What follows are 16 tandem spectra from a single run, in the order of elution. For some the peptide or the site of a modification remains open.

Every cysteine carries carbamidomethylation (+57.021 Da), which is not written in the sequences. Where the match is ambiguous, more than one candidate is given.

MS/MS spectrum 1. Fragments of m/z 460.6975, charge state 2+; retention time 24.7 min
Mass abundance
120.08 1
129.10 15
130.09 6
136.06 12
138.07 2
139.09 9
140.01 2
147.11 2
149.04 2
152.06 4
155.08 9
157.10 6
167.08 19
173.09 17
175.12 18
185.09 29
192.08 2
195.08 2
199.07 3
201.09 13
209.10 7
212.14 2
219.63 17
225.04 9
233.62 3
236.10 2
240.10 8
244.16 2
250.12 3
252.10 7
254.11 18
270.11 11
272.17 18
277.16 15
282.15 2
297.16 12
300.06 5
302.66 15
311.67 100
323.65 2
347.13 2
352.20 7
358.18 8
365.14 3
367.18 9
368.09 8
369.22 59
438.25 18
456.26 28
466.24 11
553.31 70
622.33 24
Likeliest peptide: AES(ph)PSPPR
Certainty: 99%
Mods: phosphorylation on S3; Calculated mass: 919.3801 Da; Share of listed intensity explained: 63%; From protein: Motor neuron and pancreas homeobox protein 1 (MNX1, P50219); Position in protein: 75-82; Stretches of unproven order: A1-E2
Fragment ions: 173.09 (a2), 175.12 (y1), 201.09 (b2), 219.63 (y4-H2O^2), 270.11 (b3-H3PO4), 272.17 (y2), 277.16 (y5^2), 282.15 (int. PSP), 311.67 (y6-H3PO4^2), 352.20 (y3-NH3), 368.09 (b3), 369.22 (y3), 438.25 (y4-H2O), 456.26 (y4), 553.31 (y5), 622.33 (y6-H3PO4)

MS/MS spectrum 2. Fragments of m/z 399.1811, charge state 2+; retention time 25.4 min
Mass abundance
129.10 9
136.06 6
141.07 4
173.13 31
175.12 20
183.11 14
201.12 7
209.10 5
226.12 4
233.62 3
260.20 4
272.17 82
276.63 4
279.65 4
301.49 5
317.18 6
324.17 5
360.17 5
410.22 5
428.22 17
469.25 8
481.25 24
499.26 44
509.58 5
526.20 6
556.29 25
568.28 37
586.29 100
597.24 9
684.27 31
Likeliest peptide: LSASS(ph)PR
Certainty: 65%
Alternative assignments: ISAS(ph)SPR, probability 25%; LSAS(ph)SPR, probability 10%
Fragment ions (best match): 173.13 (a2), 175.12 (y1), 183.11 (b2-H2O), 201.12 (b2), 272.17 (y2), 428.22 (y4-H3PO4), 499.26 (y5-H3PO4), 586.29 (y6-H3PO4), 597.24 (y5), 684.27 (y6)

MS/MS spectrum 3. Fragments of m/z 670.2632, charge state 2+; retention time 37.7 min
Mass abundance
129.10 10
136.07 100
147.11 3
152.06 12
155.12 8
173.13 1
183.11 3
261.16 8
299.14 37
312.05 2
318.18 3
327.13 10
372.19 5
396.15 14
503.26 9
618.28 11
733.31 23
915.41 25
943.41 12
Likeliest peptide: YYS(ph)IDDNQNK
Certainty: 99%
Mods: phosphorylation on S3; Calculated mass: 1338.5129 Da; Share of listed intensity explained: 86%; From protein: Nuclear receptor coactivator 7 (NCOA7, Q8NI08); Position in protein: 87-96; Stretches of unproven order: S3-I4, N7-Q8
Fragment ions: 129.10 (y1-H2O), 136.07 (imm(Y)), 147.11 (y1), 261.16 (y2), 299.14 (a2), 327.13 (b2), 372.19 (y3-NH3), 396.15 (b3-H3PO4), 503.26 (y4), 618.28 (y5), 733.31 (y6), 915.41 (y8-H3PO4)

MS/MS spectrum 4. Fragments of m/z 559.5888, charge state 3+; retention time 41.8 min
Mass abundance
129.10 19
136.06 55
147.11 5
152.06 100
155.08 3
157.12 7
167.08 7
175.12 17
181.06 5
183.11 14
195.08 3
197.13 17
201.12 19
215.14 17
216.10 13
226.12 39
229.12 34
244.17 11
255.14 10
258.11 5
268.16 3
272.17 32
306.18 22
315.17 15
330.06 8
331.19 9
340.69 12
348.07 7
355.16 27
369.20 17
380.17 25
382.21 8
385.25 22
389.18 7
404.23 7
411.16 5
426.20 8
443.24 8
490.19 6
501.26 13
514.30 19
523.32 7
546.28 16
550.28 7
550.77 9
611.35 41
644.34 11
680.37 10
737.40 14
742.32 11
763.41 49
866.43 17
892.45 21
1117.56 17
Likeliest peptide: LDSQPQETS(ph)PELPR
Certainty: 95%
Mods: phosphorylation on S9; Calculated mass: 1675.7454 Da; Share of listed intensity explained: 30%; From protein: TRAF-type zinc finger domain-containing protein 1 (TRAFD1, O14545); Position in protein: 407-420; Stretches of unproven order: L1-D2, S3-S9
Fragment ions: 175.12 (y1), 201.12 (a2), 229.12 (b2), 255.14 (y2-NH3), 272.17 (y2), 306.18 (y5^2), 340.69 (y6-H3PO4^2), 355.16 (int. PQE), 385.25 (y3), 426.20 (b4-H2O), 514.30 (y4), 611.35 (y5), 680.37 (y6-H3PO4)

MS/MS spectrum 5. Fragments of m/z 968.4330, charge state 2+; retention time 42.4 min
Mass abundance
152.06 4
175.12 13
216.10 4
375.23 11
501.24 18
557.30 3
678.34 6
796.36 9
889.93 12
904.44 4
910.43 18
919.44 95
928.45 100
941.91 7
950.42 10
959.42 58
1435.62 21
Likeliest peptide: SQERPGNFY(ph)VSSESIR
Certainty: 85%
Mods: phosphorylation on Y9; Calculated mass: 1934.8524 Da; Share of listed intensity explained: 60%; From protein: Phosphoinositide 3-kinase adapter protein 1 (PIK3AP1, Q6ZUJ8); Position in protein: 562-577; Stretches of unproven order: S1-Q2, P5-V10, S11-E13, S14-I15
Fragment ions: 175.12 (y1), 216.10 (b2), 375.23 (y3), 501.24 (b4), 678.34 (y6), 796.36 (y13^2), 919.44 (parent-H3PO4^2), 959.42 (parent-H2O^2), 1435.62 (y12)

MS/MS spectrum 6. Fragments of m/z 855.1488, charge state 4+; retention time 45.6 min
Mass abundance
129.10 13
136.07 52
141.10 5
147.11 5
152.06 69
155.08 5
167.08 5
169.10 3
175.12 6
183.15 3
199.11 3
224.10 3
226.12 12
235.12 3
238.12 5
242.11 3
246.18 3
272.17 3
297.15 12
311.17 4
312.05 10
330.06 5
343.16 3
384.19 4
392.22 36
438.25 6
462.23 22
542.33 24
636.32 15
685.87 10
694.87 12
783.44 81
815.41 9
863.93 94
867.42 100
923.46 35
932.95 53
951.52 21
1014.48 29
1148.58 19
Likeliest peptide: SRPEAVSHPLNTVTEDMYTNGS(ph)PAPGSPAQVK
Certainty: 85%
Alternative assignments: SRPEAVSHPLNTVTEDMYT(ph)NGSPAPGSPAQVK, probability 5%
The fragments leave the site open.
Mods: phosphorylation on S22; Calculated mass: 3416.5708 Da; Share of listed intensity explained: 57%; From protein: 55 kDa erythrocyte membrane protein (MPP1, Q00013); Position in protein: 31-62; Stretches of unproven order: S1-V13, T14-D16, T19-S22, P23-A24, P25-S27, P28-Q30
Fragment ions (best match): 129.10 (y1-H2O), 141.10 (int. PA-CO), 147.11 (y1), 155.08 (int. PG), 169.10 (int. PA), 224.10 (int. PGS-H2O), 226.12 (int. APG), 235.12 (int. HP), 242.11 (int. PGS), 246.18 (y2), 297.15 (int. PAQ), 384.19 (int. SPAQ), 392.22 (y8^2), 542.33 (y5), 636.32 (b12-H2O^2), 685.87 (b13-H2O^2), 694.87 (b13^2), 783.44 (y8), 867.42 (b16^2), 932.95 (b17^2), 951.52 (y10), 1014.48 (b18^2)

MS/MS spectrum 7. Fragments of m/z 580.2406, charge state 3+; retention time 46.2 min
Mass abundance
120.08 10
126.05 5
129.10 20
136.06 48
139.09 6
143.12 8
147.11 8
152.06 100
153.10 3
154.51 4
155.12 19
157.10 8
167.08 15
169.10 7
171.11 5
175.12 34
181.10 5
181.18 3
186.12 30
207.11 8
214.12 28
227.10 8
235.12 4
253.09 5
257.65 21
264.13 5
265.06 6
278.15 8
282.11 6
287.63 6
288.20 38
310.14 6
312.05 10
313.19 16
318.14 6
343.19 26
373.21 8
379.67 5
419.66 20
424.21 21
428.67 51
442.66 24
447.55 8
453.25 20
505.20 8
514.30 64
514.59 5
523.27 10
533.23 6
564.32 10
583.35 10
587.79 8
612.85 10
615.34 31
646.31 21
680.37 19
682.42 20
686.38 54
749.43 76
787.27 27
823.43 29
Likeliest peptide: S(ph)PSPPDGS(ph)PAATPEIR
Certainty: 45%
Alternative assignments: S(ph)PS(ph)PPDGSPAATPEIR, probability 40%
The fragments leave the site open.
From protein: Myc box-dependent-interacting protein 1 (BIN1, O00499); Position in protein: 296-311
Fragment ions (best match): 167.08 (b2-H3PO4), 175.12 (y1), 257.65 (y4^2), 265.06 (b2), 288.20 (y2), 310.14 (int. PPD), 514.30 (y4), 615.34 (y5), 686.38 (y6), 787.27 (b8-H3PO4)

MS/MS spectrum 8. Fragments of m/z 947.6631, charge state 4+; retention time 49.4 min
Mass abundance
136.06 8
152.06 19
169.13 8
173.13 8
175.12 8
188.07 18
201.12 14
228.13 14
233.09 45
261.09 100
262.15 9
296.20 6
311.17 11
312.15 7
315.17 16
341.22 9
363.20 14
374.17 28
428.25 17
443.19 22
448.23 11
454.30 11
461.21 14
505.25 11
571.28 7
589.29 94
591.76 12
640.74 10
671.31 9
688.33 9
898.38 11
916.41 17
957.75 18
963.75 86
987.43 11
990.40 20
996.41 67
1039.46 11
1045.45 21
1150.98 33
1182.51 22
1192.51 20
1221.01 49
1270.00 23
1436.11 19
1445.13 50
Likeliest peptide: MELSLNIPVNHGPQEESCGSSQLHENSGS(ph)PETSR
Certainty: 70%
Alternative assignments: MELSLNIPVNHGPQEESCGSSQLHENS(ph)GSPETSR, probability 15%
The fragments leave the site open.
From protein: Receptor-interacting serine/threonine-protein kinase 2 (RIPK2, O43353); Position in protein: 329-362
Fragment ions (best match): 173.13 (int. LS-CO), 175.12 (y1), 201.12 (int. LS), 228.13 (int. LN), 233.09 (a2), 261.09 (b2), 262.15 (y2), 311.17 (int. PVN), 315.17 (int. SLN), 341.22 (int. LNI), 363.20 (y3), 374.17 (b3), 428.25 (int. LSLN), 443.19 (b4-H2O), 448.23 (int. PVNH), 461.21 (b4), 505.25 (int. PVNHG), 571.28 (y5-H2O), 589.29 (y5), 591.76 (y11-H3PO4^2), 640.74 (y11^2), 671.31 (b6-NH3), 688.33 (b6), 916.41 (y9-H3PO4), 996.41 (y27^3), 1045.45 (y10-H3PO4), 1182.51 (y11-H3PO4), 1445.13 (y27-H3PO4^2)

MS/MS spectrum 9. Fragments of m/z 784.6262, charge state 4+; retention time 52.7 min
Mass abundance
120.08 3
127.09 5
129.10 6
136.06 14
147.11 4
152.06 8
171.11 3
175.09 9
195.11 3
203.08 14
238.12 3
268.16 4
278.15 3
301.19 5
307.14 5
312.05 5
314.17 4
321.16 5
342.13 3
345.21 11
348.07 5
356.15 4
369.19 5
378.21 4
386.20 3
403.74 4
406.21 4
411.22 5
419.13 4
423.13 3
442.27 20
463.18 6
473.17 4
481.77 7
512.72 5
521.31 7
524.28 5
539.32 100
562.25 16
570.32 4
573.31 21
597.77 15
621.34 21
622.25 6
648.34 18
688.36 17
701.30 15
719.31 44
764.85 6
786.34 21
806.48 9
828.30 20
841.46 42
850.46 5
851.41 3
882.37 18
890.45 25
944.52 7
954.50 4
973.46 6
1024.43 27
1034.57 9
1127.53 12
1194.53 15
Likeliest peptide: KQELANSSDATLPDRPLS(ph)PPLT(ph)APPTMK
Certainty: 75%
Alternative assignments: KQELANSSDAT(ph)LPDRPLS(ph)PPLTAPPTMK, probability 10%
The fragments leave the site open.
From protein: Rap1 GTPase-activating protein 2 (RAP1GAP2, Q684P5); Position in protein: 28-55
Fragment ions (best match): 120.08 (b2-H2O^2), 129.10 (y1-H2O), 147.11 (y1), 278.15 (y2), 386.20 (b3), 570.32 (b5), 573.31 (y5), 890.45 (y16-H3PO4^2), 973.46 (b9), 1034.57 (y10-H3PO4), 1127.53 (b11-H2O)

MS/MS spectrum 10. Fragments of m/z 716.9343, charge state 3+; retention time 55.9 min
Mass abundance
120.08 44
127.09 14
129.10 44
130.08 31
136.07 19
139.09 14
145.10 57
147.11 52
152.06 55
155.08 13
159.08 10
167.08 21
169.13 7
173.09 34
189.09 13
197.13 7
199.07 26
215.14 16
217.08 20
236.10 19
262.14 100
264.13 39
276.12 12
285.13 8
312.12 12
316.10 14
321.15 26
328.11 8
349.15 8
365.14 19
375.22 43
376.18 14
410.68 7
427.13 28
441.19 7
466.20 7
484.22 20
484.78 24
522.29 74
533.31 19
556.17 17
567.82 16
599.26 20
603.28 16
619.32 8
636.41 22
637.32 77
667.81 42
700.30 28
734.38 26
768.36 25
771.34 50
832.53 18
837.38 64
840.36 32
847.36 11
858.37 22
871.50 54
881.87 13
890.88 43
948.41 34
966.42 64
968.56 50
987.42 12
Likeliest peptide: ATSSHFS(ph)ASEES(ph)MDFLDK
Certainty: 75%
Alternative assignments: ATSSHFSAS(ph)EES(ph)MDFLDK, probability 15%
The fragments leave the site open.
From protein: MYND-type zinc finger-containing chromatin reader ZMYND8 (ZMYND8, Q9ULU4); Position in protein: 454-471
Fragment ions (best match): 120.08 (imm(F)), 129.10 (y1-H2O), 130.08 (y1-NH3), 145.10 (a2), 147.11 (y1), 155.08 (b2-H2O), 173.09 (b2), 189.09 (int. TS), 199.07 (int. SE-H2O), 217.08 (int. SE), 262.14 (y2), 285.13 (int. HF), 375.22 (y3), 376.18 (int. DFL), 466.20 (b5-H2O), 484.22 (b5), 522.29 (y4), 637.32 (y5), 700.30 (b7-H3PO4), 768.36 (y6), 771.34 (b8-H3PO4), 837.38 (y7-H3PO4), 858.37 (b9-H3PO4), 966.42 (y8-H3PO4), 987.42 (b10-H3PO4)

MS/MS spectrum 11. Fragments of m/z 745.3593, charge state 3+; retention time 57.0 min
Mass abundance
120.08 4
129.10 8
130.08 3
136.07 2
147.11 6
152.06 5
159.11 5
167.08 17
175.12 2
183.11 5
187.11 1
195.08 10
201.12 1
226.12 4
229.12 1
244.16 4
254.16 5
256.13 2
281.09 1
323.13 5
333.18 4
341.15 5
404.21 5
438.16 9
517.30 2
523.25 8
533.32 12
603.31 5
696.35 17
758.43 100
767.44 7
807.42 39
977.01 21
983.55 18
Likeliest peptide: LS(ph)PQDPRPLS(ph)PGALQLAGEK
Certainty: 90%
Mods: phosphorylation on S2 and phosphorylation on S10; Calculated mass: 2233.0545 Da; Share of listed intensity explained: 61%; From protein: Histone-lysine N-methyltransferase, H3 lysine-79 specific (DOT1L, Q8TEK3); Position in protein: 825-844; Stretches of unproven order: L1-S2, P3-D5, P6-S10, P11-A13, L14-Q15, G18-E19
Fragment ions: 129.10 (y1-H2O), 147.11 (y1), 183.11 (b2-H3PO4), 226.12 (int. PQ), 254.16 (int. PR), 281.09 (b2), 333.18 (y3), 341.15 (int. PQD), 404.21 (y4), 517.30 (y5), 523.25 (b5-H3PO4), 758.43 (y7), 807.42 (y15^2), 983.55 (y10)

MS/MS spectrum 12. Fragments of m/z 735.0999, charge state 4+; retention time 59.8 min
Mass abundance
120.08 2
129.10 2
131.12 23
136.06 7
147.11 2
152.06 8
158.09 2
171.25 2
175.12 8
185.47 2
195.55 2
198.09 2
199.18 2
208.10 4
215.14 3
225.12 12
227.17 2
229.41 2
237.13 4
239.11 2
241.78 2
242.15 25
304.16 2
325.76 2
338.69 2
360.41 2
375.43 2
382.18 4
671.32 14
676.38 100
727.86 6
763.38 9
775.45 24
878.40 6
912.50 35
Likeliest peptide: LQPFHSTELEDDAIY(ph)SVHVPAGLYR
Certainty: 80%
Alternative assignments: LQPFHSTELEDDAIYS(ph)VHVPAGLYR, probability 10%
The fragments leave the site open.
From protein: ARF GTPase-activating protein GIT1 (GIT1, Q9Y2X7); Position in protein: 531-555
Fragment ions (best match): 120.08 (imm(F)), 158.09 (y1-NH3), 175.12 (y1), 225.12 (b2-NH3), 237.13 (int. VH), 242.15 (b2), 338.69 (y6^2), 382.18 (int. PFH), 671.32 (y11^2), 676.38 (y6), 727.86 (y12^2), 763.38 (y13^2), 878.40 (y15^2), 912.50 (y8)

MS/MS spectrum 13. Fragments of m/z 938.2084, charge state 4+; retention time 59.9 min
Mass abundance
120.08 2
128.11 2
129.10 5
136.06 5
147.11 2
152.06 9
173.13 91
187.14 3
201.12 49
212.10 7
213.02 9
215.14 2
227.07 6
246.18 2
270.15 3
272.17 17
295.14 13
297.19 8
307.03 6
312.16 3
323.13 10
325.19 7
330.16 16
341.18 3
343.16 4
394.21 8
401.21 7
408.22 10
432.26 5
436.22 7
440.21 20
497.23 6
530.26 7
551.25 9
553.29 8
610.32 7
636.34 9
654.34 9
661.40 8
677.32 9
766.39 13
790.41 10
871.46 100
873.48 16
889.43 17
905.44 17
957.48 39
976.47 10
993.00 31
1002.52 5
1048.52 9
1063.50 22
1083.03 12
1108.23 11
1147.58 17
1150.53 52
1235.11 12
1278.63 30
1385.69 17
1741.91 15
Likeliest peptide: SIEPGGIDITLSSS(ph)LSQAGDPITEGNKEPDKTWVK
Certainty: 35%
Alternative assignments: SIEPGGIDITLSS(ph)SLSQAGDPITEGNKEPDKTWVK, probability 25%; SIEPGGIDITLSSSLS(ph)QAGDPITEGNKEPDKTWVK, probability 25%
The fragments leave the site open.
From protein: Nuclear receptor coactivator 7 (NCOA7, Q8NI08); Position in protein: 550-584
Fragment ions (best match): 129.10 (y1-H2O), 147.11 (y1), 173.13 (a2), 187.14 (int. IT-CO), 201.12 (b2), 212.10 (int. PGG), 215.14 (int. IT), 246.18 (y2), 312.16 (b3-H2O), 325.19 (int. PGGI), 330.16 (b3), 341.18 (int. PDK), 343.16 (int. GGID), 432.26 (y3), 440.21 (int. PGGID), 553.29 (int. PGGIDI), 636.34 (b7-H2O), 654.34 (b7), 661.40 (y5), 766.39 (y13^2), 871.46 (y15^2), 873.48 (y7), 957.48 (y17^2), 993.00 (y18^2), 1002.52 (y8), 1048.52 (y19-NH3^2), 1235.11 (y23-H3PO4^2), 1278.63 (y24-H3PO4^2), 1385.69 (y26-H3PO4^2), 1741.91 (y15)

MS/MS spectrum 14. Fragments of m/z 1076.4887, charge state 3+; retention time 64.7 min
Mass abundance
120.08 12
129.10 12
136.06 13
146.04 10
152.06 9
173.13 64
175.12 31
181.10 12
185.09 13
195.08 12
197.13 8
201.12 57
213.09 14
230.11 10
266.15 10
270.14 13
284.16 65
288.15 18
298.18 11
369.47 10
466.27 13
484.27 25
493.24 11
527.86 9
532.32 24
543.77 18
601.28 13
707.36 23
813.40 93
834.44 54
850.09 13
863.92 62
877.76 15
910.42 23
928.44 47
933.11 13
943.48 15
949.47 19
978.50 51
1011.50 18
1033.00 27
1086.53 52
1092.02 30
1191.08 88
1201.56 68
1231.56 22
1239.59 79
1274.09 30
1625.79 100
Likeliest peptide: TVSLT(ph)PSPTT(ph)QVETPDLVDHDNTSPLFR
Certainty: 25%
Alternative assignments: TVSLT(ph)PSPT(ph)TQVETPDLVDHDNTSPLFR, probability 20%; TVSLT(ph)PS(ph)PTTQVETPDLVDHDNTSPLFR, probability 20%; TVSLTPS(ph)PTT(ph)QVETPDLVDHDNTSPLFR, probability 15%
The fragments leave the site open.
Fragment ions (best match): 120.08 (imm(F)), 173.13 (a2), 175.12 (y1), 185.09 (int. PS), 201.12 (b2), 213.09 (int. PD), 270.14 (b3-H2O), 288.15 (b3), 298.18 (int. SPL), 484.27 (b5-H3PO4), 532.32 (y4), 543.77 (y9^2), 601.28 (y10^2), 707.36 (y12^2), 813.40 (y14^2), 834.44 (y7), 863.92 (y15^2), 928.44 (y16^2), 949.47 (y8), 1033.00 (y18-H2O^2), 1086.53 (y9), 1201.56 (y10), 1231.56 (y21^2), 1625.79 (y14)

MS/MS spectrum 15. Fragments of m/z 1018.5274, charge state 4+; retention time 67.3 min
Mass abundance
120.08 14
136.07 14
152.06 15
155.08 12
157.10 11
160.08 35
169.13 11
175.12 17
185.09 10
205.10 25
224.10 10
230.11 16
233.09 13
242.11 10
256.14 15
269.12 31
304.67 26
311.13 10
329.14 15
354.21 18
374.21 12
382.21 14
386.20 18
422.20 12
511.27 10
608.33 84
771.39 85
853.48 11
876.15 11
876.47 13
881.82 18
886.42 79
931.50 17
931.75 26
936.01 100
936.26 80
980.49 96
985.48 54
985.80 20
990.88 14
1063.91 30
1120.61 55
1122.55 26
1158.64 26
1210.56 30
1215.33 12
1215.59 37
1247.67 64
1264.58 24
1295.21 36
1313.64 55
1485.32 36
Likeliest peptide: MTPGNLGIVFGPTLLRPRPTEATVSLS(ph)SLVDYPHQAR
Certainty: 15%
Alternative assignments: MTPGNLGIVFGPTLLRPRPTEATVSLSS(ph)LVDYPHQAR, probability 10%; MTPGNLGIVFGPTLLRPRPTEATVS(ph)LSSLVDYPHQAR, probability 10%; MTPGNLGIVFGPT(ph)LLRPRPTEATVSLSSLVDYPHQAR, probability 5%
The fragments leave the site open.
Fragment ions (best match): 120.08 (imm(F)), 175.12 (y1), 205.10 (a2), 233.09 (b2), 256.14 (y4^2), 269.12 (int. PGN), 304.67 (y5^2), 374.21 (y3), 382.21 (int. PGNL), 386.20 (y6^2), 511.27 (y4), 608.33 (y5), 771.39 (y6), 886.42 (y7), 985.48 (y8)

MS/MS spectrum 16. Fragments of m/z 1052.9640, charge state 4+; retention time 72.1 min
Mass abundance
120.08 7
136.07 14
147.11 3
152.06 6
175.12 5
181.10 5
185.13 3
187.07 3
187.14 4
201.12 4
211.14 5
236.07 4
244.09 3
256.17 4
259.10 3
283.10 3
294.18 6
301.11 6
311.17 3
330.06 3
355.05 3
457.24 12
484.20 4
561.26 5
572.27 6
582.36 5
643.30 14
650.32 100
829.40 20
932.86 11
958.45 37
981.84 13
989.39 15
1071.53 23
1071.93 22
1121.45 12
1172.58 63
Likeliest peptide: DQGSRHDSEQDNS(ph)DNNTIFVQGLGENVTIESVADYFK
Certainty: 30%
Alternative assignments: DQGSRHDS(ph)EQDNSDNNTIFVQGLGENVTIESVADYFK, probability 20%; DQGS(ph)RHDSEQDNSDNNTIFVQGLGENVTIESVADYFK, probability 20%; DQGSRHDSEQDNSDNNT(ph)IFVQGLGENVTIESVADYFK, probability 20%
The fragments leave the site open.
From protein: RNA-binding protein FUS (FUS, P35637); Position in protein: 270-306
Fragment ions (best match): 120.08 (imm(F)), 147.11 (y1), 187.07 (int. GE), 201.12 (int. VT), 244.09 (b2), 283.10 (b3-H2O), 294.18 (y2), 301.11 (b3), 457.24 (y3), 572.27 (y4), 643.30 (y5), 829.40 (y7), 958.45 (y8), 981.84 (b17-H2O^2), 1071.53 (y9), 1071.93 (b19-H3PO4^2), 1172.58 (y10)

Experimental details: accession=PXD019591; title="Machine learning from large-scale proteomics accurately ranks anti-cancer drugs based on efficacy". Organism: Homo sapiens. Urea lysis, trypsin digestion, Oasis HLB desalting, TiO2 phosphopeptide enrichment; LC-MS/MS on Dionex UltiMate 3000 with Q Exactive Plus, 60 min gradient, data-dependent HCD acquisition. The sample: material: cancer cell line. The peptides come from proteins digested with trypsin. Acquisition instrument: Q Exactive Plus.